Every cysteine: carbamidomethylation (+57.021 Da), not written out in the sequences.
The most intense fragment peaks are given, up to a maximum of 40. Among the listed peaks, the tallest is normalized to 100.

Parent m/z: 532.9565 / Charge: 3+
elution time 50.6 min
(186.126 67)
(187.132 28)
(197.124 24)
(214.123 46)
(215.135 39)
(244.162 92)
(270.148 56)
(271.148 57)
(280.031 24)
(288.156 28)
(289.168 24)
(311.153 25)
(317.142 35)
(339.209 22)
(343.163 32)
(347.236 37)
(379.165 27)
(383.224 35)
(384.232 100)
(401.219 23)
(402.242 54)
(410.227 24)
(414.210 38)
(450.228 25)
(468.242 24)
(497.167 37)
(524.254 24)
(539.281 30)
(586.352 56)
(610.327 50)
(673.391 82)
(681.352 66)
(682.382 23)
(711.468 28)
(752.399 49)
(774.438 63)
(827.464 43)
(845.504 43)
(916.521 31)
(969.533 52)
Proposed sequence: NVEAPVAAATSSAAIPK [0.99]
Molecular formula: C69H117N19O24
Precursor error: -2.6 ppm
Matched intensity: 44%
Residues whose order the peaks leave open: N1-V2, A4-V6, S12-I15, P16-K17
Interpreted peaks:
186.13,a2
214.12,b2
244.16,y2
343.16,b3
586.35,y6
610.33,b6
673.39,y7
681.35,b7
752.40,b8
774.44,y8
827.46,y9-H2O
916.52,y10
969.53,y11-H2O

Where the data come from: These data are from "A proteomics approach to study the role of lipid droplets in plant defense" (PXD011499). The sample material stems from Arabidopsis thaliana. The sample: material: leaf lipid droplets. Proteins were proteolysed with trypsin. Run on TripleTOF 5600.